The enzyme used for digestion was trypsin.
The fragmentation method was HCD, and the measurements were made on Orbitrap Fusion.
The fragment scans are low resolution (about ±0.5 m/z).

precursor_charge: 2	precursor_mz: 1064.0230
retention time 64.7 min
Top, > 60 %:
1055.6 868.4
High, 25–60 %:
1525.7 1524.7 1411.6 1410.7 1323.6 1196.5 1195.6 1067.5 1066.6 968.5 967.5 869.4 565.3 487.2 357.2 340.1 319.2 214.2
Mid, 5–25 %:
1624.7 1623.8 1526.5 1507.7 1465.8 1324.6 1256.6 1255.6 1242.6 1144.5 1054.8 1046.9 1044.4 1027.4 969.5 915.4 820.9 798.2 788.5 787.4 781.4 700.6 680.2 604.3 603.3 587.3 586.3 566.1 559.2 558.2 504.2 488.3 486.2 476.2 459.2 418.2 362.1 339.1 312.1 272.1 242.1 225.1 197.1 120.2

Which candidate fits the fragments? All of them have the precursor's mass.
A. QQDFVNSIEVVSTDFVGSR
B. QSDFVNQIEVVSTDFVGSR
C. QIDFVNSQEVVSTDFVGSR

Which one? C, QIDFVNSQEVVSTDFVGSR. b and y ions matched in the spectrum: 9 for A, 9 for B and 17 for C.

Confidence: secure
Peaks accounted for:
319.2 y3
418.2 y4
565.3 y5
680.2 y6
781.4 y7
868.4 y8
967.5 y9
1066.6 y10
1195.6 y11
1323.6 y12
1410.7 y13
1524.7 y14
1623.8 y15
242.1 b2
357.2 b3
504.2 b4
603.3 b5
1507.7 y14-NH3
225.1 b2-NH3
339.1 b3-H2O
340.1 b3-NH3
486.2 b4-H2O
487.2 b4-NH3
586.3 b5-NH3
787.4 b7-NH3
915.4 b8-NH3
1044.4 b9-NH3
1242.6 b11-NH3
214.2 a2
476.2 a4
1054.8 precursor-H2O(2+)
566.1 y5 13C
788.5 b7-NH3 13C
869.4 y8 13C
968.5 y9 13C
1067.5 y10 13C
1196.5 y11 13C
1324.6 y12 13C
1411.6 y13 13C
1525.7 y14 13C